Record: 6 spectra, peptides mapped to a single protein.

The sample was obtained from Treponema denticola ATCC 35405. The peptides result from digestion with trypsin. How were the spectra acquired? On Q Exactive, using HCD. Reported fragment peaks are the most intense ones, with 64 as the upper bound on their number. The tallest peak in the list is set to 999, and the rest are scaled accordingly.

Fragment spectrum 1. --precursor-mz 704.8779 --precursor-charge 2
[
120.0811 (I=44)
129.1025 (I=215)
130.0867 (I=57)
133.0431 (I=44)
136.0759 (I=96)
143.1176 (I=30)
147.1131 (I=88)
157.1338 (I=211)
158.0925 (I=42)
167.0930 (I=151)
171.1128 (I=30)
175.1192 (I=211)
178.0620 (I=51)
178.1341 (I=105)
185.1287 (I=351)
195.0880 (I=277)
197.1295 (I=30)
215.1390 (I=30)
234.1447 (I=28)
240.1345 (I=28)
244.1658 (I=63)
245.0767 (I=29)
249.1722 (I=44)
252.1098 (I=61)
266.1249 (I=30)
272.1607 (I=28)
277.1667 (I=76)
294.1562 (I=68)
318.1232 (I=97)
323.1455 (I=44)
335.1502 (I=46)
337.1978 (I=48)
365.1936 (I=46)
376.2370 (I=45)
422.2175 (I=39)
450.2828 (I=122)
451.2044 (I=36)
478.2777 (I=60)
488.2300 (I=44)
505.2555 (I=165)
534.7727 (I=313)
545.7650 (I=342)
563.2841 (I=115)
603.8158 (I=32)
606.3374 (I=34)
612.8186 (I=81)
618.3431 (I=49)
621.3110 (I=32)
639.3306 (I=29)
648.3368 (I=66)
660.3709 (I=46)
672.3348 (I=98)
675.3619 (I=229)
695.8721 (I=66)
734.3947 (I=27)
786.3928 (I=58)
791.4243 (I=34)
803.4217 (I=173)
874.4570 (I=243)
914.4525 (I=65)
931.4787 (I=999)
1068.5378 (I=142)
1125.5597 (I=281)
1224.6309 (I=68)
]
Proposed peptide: IAVGHGAQGIGLC(cam)R
Est. probability: 0.99
Lower-ranked matches: none found
What each peak is:
y1	175.1192
y2	335.1502
y4	505.2555
y5	618.3431
y6	675.3619
y7	803.4217
y8	874.4570
y9	931.4787
y10	1068.5378
y10(2+)	534.7727
y11	1125.5597
y11(2+)	563.2841
y12	1224.6309
y12(2+)	612.8186
y13(2+)	648.3368
b2	185.1287
b5	478.2777
b7	606.3374
b8	734.3947
b9	791.4243
y1-NH3	158.0925
y2-NH3	318.1232
y4-NH3	488.2300
y7-NH3	786.3928
y9-NH3	914.4525
a2	157.1338
a5	450.2828
parent-H2O(2+)	695.8721
internal AV-CO	143.1176
internal GH-CO	167.0930
internal AV	171.1128
internal GH	195.0880
internal GHG	252.1098
internal HGA	266.1249
internal VGH	294.1562
internal GHGA	323.1455
internal AVGH	365.1936
imm(C(cam))	133.0431

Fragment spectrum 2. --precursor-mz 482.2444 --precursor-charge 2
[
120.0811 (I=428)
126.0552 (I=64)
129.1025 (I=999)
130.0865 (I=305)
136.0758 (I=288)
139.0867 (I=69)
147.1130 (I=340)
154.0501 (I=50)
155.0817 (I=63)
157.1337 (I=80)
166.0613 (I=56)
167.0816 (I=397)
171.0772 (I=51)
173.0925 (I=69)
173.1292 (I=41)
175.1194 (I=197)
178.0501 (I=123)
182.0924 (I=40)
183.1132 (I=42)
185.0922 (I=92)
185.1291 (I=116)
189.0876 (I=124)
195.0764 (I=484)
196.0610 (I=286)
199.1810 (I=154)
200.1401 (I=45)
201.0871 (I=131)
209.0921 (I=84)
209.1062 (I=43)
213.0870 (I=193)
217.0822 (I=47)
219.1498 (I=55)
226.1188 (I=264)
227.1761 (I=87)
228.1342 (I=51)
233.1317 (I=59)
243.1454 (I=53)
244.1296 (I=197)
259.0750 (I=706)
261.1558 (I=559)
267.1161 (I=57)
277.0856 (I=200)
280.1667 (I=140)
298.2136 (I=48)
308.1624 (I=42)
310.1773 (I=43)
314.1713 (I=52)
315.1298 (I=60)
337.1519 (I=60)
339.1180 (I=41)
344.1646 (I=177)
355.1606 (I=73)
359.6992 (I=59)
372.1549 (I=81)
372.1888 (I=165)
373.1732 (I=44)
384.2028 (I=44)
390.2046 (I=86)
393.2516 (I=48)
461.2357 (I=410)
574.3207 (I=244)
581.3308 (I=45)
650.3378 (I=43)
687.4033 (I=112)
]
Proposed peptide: EM(ox)IIAENK
Est. probability: 0.99
Lower-ranked matches: none found
What each peak is:
y1	147.1130
y2	261.1558
y4	461.2357
y5	574.3207
y6	687.4033
b2	277.0856
y1-H2O	129.1025
y1-NH3	130.0865
y2-H2O	243.1454
y2-NH3	244.1296
y3-H2O	372.1888
y3-NH3	373.1732
b2-CH4SO	213.0870
b2-H2O	259.0750
b3-H2O	372.1549
internal IIA	298.2136
internal IAE	314.1713
internal AEN	315.1298

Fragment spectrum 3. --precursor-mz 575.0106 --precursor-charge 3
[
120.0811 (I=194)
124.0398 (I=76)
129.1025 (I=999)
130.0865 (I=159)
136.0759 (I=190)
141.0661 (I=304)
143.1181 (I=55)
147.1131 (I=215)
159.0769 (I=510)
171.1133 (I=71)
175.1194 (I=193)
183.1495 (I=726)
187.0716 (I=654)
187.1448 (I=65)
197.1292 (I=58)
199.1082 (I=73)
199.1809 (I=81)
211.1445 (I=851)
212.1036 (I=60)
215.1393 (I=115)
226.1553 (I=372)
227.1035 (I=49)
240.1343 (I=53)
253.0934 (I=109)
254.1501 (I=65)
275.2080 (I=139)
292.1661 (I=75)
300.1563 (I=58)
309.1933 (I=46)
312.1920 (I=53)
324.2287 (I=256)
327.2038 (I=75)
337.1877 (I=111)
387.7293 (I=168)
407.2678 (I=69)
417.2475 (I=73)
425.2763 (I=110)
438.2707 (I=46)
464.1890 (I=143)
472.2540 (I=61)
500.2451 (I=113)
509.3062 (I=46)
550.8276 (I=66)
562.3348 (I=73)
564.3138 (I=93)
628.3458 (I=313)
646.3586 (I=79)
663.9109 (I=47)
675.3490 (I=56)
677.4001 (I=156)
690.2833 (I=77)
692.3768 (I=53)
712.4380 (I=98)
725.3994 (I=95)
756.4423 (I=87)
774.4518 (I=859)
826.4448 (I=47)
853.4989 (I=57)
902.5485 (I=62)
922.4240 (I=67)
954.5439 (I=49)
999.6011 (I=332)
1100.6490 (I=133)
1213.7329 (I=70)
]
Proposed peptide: GELPLITPKPPAAYKK
Est. probability: 0.99
Lower-ranked matches: none found
What each peak is:
y1	147.1131
y2	275.2080
y3	438.2707
y4	509.3062
y6	677.4001
y7	774.4518
y7(2+)	387.7293
y8	902.5485
y9	999.6011
y10	1100.6490
y10(2+)	550.8276
y11	1213.7329
y12(2+)	663.9109
y13(2+)	712.4380
b2	187.0716
b3	300.1563
y1-H2O	129.1025
y1-NH3	130.0865
a2	159.0769
internal PAA	240.1343
internal TPK-H2O	309.1933
internal ITP	312.1920
internal LPL	324.2287
internal TPK	327.2038
internal PPAA	337.1877
internal PLIT	425.2763
internal PKPPAA	562.3348
internal PPAAYK	628.3458
imm(Y)	136.0759
Another precursor seems to contribute: DHPNPEIDDQFIER (3+), giving y1 175.1194, b2 253.0934, y3 417.2475, b4 464.1890, y4 564.3138, b6 690.2833, y5 692.3768, y7 922.4240

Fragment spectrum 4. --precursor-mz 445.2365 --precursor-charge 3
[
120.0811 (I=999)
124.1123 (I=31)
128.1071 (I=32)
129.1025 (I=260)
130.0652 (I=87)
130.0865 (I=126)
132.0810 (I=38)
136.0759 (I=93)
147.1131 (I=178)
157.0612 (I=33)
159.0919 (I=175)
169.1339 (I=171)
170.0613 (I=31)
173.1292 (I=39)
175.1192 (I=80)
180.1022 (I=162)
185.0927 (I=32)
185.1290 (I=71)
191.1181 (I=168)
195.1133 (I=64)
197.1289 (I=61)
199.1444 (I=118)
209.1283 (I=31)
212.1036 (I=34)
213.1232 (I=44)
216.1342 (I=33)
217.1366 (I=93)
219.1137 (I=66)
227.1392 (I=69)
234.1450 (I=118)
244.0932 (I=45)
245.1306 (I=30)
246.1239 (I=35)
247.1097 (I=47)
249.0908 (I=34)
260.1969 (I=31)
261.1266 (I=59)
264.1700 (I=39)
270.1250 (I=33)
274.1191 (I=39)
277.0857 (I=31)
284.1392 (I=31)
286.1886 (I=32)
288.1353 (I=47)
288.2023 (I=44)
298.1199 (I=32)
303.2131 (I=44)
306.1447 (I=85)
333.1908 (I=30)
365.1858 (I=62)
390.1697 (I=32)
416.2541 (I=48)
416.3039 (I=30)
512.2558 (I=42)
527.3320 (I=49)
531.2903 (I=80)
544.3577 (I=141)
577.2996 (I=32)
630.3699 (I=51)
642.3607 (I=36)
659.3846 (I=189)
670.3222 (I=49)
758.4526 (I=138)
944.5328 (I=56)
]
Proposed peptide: IM(ox)EWVDQIRK
Est. probability: 0.99
Lower-ranked matches: none found
What each peak is:
y1	147.1131
y2	303.2131
y4	544.3577
y5	659.3846
y6	758.4526
y7	944.5328
b2	261.1266
b3	390.1697
y1-H2O	129.1025
y1-NH3	130.0865
y2-NH3	286.1886
y4-NH3	527.3320
y4-NH3(2+)	264.1700
y5-NH3	642.3607
b2-CH4SO	197.1289
imm(W)	159.0919

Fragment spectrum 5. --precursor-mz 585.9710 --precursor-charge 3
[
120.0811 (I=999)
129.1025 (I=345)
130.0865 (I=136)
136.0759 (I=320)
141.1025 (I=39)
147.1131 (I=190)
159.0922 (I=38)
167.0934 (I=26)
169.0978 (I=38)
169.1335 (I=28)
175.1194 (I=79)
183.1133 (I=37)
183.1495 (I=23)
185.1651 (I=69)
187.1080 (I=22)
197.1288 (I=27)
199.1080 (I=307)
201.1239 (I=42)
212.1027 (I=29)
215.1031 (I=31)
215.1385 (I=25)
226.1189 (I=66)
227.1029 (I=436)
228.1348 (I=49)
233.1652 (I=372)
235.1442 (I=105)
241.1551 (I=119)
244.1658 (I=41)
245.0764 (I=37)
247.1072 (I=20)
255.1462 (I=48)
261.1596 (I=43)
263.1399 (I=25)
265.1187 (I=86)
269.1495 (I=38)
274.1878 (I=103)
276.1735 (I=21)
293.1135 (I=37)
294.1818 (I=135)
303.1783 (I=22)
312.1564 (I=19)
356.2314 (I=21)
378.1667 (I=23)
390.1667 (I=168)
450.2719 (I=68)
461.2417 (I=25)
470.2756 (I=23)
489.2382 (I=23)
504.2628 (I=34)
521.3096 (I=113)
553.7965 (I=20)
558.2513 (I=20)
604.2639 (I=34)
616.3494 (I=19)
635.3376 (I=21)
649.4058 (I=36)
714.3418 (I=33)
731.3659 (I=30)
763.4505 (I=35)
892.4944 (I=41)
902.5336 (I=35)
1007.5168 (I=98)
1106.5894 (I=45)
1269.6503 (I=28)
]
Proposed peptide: FLPEYVDENKAGVFK
Est. probability: 0.99
Lower-ranked matches: none found
What each peak is:
y1	147.1131
y2	294.1818
y3(2+)	197.1288
y4	450.2719
y5	521.3096
y6	649.4058
y7	763.4505
y8	892.4944
y9	1007.5168
y9(2+)	504.2628
y10	1106.5894
y10(2+)	553.7965
y11	1269.6503
b2	261.1596
y1-H2O	129.1025
y1-NH3	130.0865
y2-H2O	276.1735
a2	233.1652
internal VD-CO	187.1080
internal PE-CO	199.1080
internal VD	215.1031
internal PE	227.1029
internal AGV	228.1348
internal YV-CO	235.1442
internal DE	245.0764
internal YV	263.1399
internal EY-CO	265.1187
internal EY	293.1135
internal KAGV	356.2314
internal YVD	378.1667
internal PEY	390.1667
internal PEYV	489.2382
internal PEYVD	604.2639
imm(F)	120.0811
imm(Y)	136.0759

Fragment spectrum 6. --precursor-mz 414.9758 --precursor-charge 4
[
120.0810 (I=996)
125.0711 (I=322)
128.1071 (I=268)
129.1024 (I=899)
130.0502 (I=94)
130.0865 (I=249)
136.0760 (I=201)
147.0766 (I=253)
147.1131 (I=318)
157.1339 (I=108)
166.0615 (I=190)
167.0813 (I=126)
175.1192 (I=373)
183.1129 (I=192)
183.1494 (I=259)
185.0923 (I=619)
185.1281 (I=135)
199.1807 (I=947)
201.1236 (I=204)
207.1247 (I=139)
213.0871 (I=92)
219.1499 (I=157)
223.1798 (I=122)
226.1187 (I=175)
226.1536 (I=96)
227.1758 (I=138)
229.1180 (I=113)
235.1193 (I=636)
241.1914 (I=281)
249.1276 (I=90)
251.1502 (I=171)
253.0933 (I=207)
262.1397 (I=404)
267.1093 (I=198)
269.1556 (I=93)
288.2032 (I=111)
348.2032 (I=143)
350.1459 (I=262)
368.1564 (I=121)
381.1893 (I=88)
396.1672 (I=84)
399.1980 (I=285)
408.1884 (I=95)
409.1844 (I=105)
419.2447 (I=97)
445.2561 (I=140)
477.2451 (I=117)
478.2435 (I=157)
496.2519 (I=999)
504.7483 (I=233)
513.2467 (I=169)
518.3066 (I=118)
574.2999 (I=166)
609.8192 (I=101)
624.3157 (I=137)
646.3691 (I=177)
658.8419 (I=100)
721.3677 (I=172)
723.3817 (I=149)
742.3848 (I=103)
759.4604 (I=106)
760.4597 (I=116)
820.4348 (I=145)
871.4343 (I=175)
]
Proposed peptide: LIDPPLHEFVPHDK
Est. probability: 0.99
Lower-ranked matches: none found
What each peak is:
y1	147.1131
y2	262.1397
y3	399.1980
y4	496.2519
y6	742.3848
y7	871.4343
y8(2+)	504.7483
y10(2+)	609.8192
b2	227.1758
y1-H2O	129.1024
y1-NH3	130.0865
y3-H2O	381.1893
y4-H2O	478.2435
a2	199.1807
internal PLH	348.2032
internal PHD	350.1459
internal PPLH	445.2561
internal PLHE	477.2451
internal HEFV	513.2467
internal PPLHE	574.2999
internal PLHEF	624.3157
internal PPLHEF	721.3677
internal PLHEFV	723.3817
imm(F)	120.0810

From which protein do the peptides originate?
Pyruvate, phosphate dikinase (ppdK, Q73MK7).

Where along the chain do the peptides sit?
GELPLITPKPPAAYKK (525-540), IMEWVDQIRK (541-550), IAVGHGAQGIGLCR (565-578), EMIIAENK (595-602), LIDPPLHEFVPHDK (636-649), FLPEYVDENKAGVFK (804-818).

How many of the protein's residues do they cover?
In residues: 77 of 933, or 8%.